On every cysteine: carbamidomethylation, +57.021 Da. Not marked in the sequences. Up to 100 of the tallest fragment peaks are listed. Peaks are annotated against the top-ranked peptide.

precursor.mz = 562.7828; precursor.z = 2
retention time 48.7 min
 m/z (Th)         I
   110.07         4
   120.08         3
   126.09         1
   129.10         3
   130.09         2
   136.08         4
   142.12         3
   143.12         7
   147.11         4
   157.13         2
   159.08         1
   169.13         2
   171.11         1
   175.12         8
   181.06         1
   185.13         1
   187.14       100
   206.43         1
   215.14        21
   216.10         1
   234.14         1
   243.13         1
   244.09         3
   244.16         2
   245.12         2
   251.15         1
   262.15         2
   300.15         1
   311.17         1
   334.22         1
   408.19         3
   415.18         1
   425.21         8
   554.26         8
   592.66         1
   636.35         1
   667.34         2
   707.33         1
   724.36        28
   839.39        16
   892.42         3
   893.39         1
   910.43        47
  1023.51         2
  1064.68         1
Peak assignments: 175.12 is y1 +R, 262.15 is y2 +S, 425.21 is y3 +Y, 554.26 is y4 +E, 667.34 is y5 +L, 724.36 is y6 +G, 839.39 is y7 +D, 910.43 is y8 +A, 1023.51 is y9 +L, 215.14 is b2 +TL, 245.12 is y2-NH3, 408.19 is y3-NH3, 707.33 is y6-NH3, 892.42 is y8-H2O, 893.39 is y8-NH3, 187.14 is a2, 143.12 is GL-CO internal, 157.13 is LA-CO internal, 171.11 is GL internal, 185.13 is LA internal, 243.13 is LE internal, 244.09 is ADG internal, 300.15 is LAD internal, 415.18 is DGLE internal, 136.08 is Y immonium
Candidates:
* TLADGLEYSR: 0.99
Modified residues: none; Calculated monoisotopic mass: 1123.5510 Da; Share of listed intensity explained: 88%; Backbone bonds with an ion: 9 of 9; Precursor neutral mass: 1123.551 Da

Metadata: The biological source of the sample is Homo sapiens. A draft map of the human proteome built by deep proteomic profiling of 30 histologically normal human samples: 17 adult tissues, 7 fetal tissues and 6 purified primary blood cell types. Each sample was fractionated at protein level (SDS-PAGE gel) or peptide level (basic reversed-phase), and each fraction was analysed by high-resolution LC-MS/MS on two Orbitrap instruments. The sample: clinical group: histologically normal; time: adult; material: liver; extract: basic reversed-phase peptide fractionation; method: basic reversed-phase fractionation, LTQ Orbitrap Elite; fraction: 13. Method used for fragmentation: HCD.